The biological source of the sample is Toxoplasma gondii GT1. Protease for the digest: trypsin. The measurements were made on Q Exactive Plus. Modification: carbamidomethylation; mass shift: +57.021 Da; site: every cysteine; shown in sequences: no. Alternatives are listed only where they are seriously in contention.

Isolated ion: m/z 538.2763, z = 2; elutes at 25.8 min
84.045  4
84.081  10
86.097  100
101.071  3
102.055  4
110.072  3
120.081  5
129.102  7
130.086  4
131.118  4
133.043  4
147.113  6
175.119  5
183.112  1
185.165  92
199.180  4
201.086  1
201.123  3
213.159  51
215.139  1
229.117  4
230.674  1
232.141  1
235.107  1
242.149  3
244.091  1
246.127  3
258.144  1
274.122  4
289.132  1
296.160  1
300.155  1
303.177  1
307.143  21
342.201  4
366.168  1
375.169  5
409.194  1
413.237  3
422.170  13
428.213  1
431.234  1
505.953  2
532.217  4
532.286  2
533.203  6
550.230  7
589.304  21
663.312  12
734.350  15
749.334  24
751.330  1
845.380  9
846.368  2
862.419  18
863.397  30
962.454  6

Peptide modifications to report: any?
The answer is no.

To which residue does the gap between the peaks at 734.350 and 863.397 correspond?
They sit 129.047 apart, and that matches glutamate (E) (residue mass 129.043).

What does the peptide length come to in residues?
Residues: 9.

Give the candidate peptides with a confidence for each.
IVEALQDCK 99%

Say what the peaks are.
{"147.113": "y1", "307.143": "y2", "422.170": "y3", "550.230": "y4", "663.312": "y5", "734.350": "y6", "863.397": "y7", "962.454": "y8", "213.159": "b2", "342.201": "b3", "413.237": "b4", "129.102": "y1-H2O", "130.086": "y1-NH3", "289.132": "y2-H2O", "532.217": "y4-H2O", "533.203": "y4-NH3", "845.380": "y7-H2O", "846.368": "y7-NH3", "185.165": "a2", "201.086": "internal EA", "201.123": "internal VE-CO", "229.117": "internal VE", "242.149": "internal LQ", "244.091": "internal QD", "300.155": "internal VEA", "428.213": "internal ALQD", "84.045": "E-H2O immonium", "84.081": "K-NH3 immonium", "86.097": "L/I immonium", "101.071": "Q immonium", "102.055": "E immonium", "133.043": "C(cam) immonium"}

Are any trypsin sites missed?
None were missed.

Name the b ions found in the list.
b2, b3 and b4.